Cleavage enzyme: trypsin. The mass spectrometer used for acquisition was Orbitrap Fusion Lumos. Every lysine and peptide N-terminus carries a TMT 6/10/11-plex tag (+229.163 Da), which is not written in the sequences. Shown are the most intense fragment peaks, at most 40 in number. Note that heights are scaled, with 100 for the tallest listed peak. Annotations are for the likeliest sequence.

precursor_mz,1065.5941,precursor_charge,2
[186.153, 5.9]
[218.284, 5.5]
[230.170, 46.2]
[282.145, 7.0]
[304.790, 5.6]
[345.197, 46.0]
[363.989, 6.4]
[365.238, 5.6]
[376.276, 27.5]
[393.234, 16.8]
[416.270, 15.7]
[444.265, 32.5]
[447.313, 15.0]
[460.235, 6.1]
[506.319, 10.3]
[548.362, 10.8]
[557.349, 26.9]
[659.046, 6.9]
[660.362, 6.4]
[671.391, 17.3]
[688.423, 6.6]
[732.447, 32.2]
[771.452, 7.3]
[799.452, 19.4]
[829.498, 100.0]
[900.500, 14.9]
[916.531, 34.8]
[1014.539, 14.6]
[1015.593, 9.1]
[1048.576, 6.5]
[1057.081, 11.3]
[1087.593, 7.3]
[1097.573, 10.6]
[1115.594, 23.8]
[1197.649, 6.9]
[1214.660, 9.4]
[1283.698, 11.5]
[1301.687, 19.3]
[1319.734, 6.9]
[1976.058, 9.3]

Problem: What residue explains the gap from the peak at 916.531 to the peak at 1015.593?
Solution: The two peaks differ by 99.062; this matches valine (V), residue mass 99.068.

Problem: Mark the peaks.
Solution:
376.276  y1
447.313  y2
548.362  y3
732.447  y5
829.498  y6
916.531  y7
1015.593  y8
345.197  b1
444.265  b2
557.349  b3
671.391  b4
799.452  b5
900.500  b6
1014.539  b7
1115.594  b8
1214.660  b9
1301.687  b10
1097.573  b8-H2O
416.270  a2
771.452  a5
1087.593  a8
1057.081  parent-NH3++
282.145  int(SPP)
230.170  cleaved tag

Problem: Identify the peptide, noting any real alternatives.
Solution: DVLNQTNTVSPPSTAK, probability 0.99

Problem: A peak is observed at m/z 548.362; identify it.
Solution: m/z 548.362 = y3; the last 3 residues (TAK), charge 1+.

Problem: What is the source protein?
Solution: La ribonucleoprotein 4 (LARP4, A0A8I3P1H3), residues 579 to 594.

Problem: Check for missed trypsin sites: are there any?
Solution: No site was missed.